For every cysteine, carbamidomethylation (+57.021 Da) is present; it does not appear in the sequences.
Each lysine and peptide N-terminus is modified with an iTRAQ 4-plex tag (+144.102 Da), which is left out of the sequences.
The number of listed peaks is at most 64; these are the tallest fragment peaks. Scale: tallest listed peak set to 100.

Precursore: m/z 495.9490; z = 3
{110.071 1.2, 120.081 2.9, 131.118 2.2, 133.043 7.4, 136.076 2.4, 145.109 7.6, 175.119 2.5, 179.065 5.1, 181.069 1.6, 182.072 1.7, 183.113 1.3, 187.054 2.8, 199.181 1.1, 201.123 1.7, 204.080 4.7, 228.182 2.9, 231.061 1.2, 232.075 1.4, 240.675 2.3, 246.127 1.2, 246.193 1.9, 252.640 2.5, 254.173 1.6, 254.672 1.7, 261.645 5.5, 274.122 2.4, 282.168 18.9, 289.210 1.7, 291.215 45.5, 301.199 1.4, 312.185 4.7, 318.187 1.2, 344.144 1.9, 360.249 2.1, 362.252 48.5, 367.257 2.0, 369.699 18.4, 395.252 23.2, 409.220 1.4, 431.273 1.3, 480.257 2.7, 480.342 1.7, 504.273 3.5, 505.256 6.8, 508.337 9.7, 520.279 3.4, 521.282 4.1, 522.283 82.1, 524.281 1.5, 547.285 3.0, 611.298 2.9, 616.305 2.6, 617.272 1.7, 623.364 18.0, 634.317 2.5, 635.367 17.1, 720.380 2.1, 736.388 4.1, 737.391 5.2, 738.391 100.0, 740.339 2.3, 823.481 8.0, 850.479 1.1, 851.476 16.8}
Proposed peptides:
#1 HILDDIICAK (very strong, 99%)
Modifications: only the fixed ones | Elemental formula: C60[13C]6H112N16[15N]2O18S | Monoisotopic mass: 1484.8265 Da | Precursor mass error: -0.9 ppm | Share of listed intensity explained: 85% | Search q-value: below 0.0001
Marked peaks: {"y1 +K": 291.22, "y2 +A": 362.25, "y3 +C": 522.28, "y3++": 261.65, "y4 +I": 635.37, "y4++": 318.19, "b1 +H": 282.17, "b2 +I": 395.25, "b3 +L": 508.34, "b3++": 254.67, "b4 +D": 623.36, "b4++": 312.19, "b5 +D": 738.39, "b5++": 369.70, "b6 +I": 851.48, "y3-H2O": 504.27, "y3-NH3": 505.26, "b5-H2O": 720.38, "a1": 254.17, "a2": 367.26, "a3": 480.34, "a6": 823.48, "internal CA-CO": 204.08, "internal DD": 231.06, "internal CA": 232.08, "internal IC-CO": 246.13, "internal IC": 274.12, "internal LDD": 344.14, "Imm-H": 110.07, "Imm-C(cam)": 133.04, "whole tag": 145.11}

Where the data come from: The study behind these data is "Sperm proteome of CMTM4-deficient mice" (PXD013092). Sample organism: Mus musculus. Proteins were cut into peptides with trypsin. Measurements were performed with Q Exactive as the instrument.